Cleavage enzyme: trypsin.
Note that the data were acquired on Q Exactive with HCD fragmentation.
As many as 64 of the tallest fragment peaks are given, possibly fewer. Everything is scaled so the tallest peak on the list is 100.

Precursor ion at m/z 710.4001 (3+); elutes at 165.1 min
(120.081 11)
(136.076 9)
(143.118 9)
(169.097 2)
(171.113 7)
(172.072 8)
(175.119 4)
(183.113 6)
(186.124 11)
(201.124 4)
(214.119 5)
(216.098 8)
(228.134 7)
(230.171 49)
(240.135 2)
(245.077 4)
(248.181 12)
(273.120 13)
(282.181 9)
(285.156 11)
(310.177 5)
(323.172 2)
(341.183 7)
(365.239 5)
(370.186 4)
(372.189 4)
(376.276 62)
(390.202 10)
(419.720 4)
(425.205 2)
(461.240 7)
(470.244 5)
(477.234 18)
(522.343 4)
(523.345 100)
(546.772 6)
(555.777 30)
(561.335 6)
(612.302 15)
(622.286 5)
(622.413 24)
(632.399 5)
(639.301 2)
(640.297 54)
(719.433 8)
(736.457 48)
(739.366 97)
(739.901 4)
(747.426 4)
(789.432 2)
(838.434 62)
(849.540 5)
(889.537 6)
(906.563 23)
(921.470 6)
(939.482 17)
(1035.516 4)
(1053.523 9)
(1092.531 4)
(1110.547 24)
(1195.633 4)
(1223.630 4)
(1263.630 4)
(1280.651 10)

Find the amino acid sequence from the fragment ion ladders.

The precursor at m/z 710.4001, charge 3+, has a neutral mass of 2128.178 Da.

y ladder as read from the C-terminus, with water plus a proton (19.018) as the base:
y1 376.276: +357.258 = K(+229.16)
y2 523.345: +147.069 = F
y3 622.413: +99.068 = V
y4 736.457: +114.044 = N
y5 849.540: +113.083 = L/I
y6 906.563: +57.023 = G
Remaining mass between the last y ion and MH+: 1222.62 = a gap of unknown composition

Here is the b series, read from the N-terminus and starting from a proton (1.007):
b1 390.202: +389.195 = C(+57.02) with the terminal +229.16
b2 477.234: +87.032 = S
b3 640.297: +163.063 = Y
b4 739.366: +99.069 = V
b5 838.434: +99.068 = V
b6 939.482: +101.048 = T
b7 1053.523: +114.041 = N
b8 1110.547: +57.024 = G
b9 1223.630: +113.083 = L/I
b10 1280.651: +57.021 = G

The matching sequence is (+229.16)-C(+57.02)SYVVTNGLGINVFK(+229.16), which has a calculated mass of 2128.176 Da. The masses do not tell L from I, so that choice is not read from the ladders.

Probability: 0.99
Annotation: F immonium 120.081, Y immonium 136.076, internal GL-28 143.118, internal GL 171.113, internal NG 172.072, internal VT-18 183.113, internal NV-28 186.124, internal VT 201.124, internal NV 214.119, internal TN 216.098, internal IN 228.134, intact tag 230.171, internal TNG 273.120, internal NGL 285.156, internal VTNG 372.189, y1 376.276, b1 390.202, b2 477.234, y2 523.345, a3 612.302, b3-18 622.286, y3 622.413, b3 640.297, y4-17 719.433, y4 736.457, b4 739.366, b5 838.434, y5 849.540, y6-17 889.537, y6 906.563, b6-18 921.470, b6 939.482, b7-18 1035.516, b7 1053.523, b8-18 1092.531, b8 1110.547, a9 1195.633, b9 1223.630, b10-17 1263.630, b10 1280.651